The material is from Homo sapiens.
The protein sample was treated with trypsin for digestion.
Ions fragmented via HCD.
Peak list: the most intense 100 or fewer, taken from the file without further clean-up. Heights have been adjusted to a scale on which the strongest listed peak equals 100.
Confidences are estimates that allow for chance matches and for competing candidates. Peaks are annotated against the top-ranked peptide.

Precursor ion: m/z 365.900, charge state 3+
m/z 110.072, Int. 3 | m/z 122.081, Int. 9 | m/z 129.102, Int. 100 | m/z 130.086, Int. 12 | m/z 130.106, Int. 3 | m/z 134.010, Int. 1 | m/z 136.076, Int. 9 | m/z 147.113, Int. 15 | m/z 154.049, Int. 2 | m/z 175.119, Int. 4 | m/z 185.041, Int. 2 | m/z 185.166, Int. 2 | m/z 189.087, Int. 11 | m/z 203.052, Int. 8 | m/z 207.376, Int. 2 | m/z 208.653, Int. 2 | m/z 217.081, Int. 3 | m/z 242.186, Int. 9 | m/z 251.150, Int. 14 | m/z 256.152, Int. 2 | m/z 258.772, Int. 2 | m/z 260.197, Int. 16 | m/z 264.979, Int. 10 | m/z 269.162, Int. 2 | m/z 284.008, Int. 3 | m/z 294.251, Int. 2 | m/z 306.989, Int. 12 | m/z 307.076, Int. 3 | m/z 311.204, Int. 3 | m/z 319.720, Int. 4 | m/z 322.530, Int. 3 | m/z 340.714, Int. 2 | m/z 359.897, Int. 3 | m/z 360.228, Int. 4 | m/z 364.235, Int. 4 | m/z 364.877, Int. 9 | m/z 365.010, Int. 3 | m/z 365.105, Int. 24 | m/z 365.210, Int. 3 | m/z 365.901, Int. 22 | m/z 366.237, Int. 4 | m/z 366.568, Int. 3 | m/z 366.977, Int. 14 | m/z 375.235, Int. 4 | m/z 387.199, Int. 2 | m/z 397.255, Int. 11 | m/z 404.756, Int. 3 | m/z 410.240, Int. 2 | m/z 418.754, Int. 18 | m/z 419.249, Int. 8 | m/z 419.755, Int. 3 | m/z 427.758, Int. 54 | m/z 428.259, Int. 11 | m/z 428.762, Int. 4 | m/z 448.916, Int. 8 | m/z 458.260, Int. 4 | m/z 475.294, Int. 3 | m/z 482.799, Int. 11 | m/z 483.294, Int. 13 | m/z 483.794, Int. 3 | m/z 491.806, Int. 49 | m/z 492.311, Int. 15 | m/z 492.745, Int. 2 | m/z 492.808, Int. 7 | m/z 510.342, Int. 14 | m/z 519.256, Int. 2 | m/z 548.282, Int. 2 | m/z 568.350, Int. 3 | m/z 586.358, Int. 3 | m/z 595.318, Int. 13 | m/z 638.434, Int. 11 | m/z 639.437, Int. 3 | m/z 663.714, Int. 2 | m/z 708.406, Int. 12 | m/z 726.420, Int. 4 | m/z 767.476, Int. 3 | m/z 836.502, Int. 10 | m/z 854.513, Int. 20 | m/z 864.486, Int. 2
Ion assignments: 147.113 (y1), 260.197 (y2), 397.255 (y3), 510.342 (y4), 638.434 (y5), 319.720 (y5^2+), 767.476 (y6), 854.513 (y7), 427.758 (y7^2+), 491.806 (y8^2+), 242.186 (b2), 458.260 (b4), 586.358 (b5), 836.502 (b7), 418.754 (b7^2+), 475.294 (b8^2+), 129.102 (y1-18), 130.086 (y1-17), 375.235 (y6-18^2+), 419.249 (y7-17^2+), 482.799 (y8-18^2+), 483.294 (y8-17^2+), 311.204 (b3-18), 568.350 (b5-18), 410.240 (b7-17^2+), 359.897 (precursor-18^3+), 360.228 (precursor-17^3+), 365.901 (precursor^3+), 189.087 (SE-28 internal), 217.081 (SE internal), 251.150 (LH internal), 364.235 (LHL internal), 110.072 (immonium H), 130.106 (y1-18 M+1), 366.237 (precursor^3+ M+1), 366.568 (precursor^3+ M+2), 428.259 (y7^2+ M+1), 428.762 (y7^2+ M+2), 483.794 (y8-17^2+ M+1), 492.311 (y8^2+ M+1), 492.808 (y8^2+ M+2), 639.437 (y5 M+1)
Assignment: IKSEKLHLK (confident, 99%)
Modifications: none; Formula: C50H90N14O13; Monoisotopic mass: 1094.6812 Da; Explained intensity: 73%; Observed mass: 1094.678 Da; Residues whose order the peaks leave open: none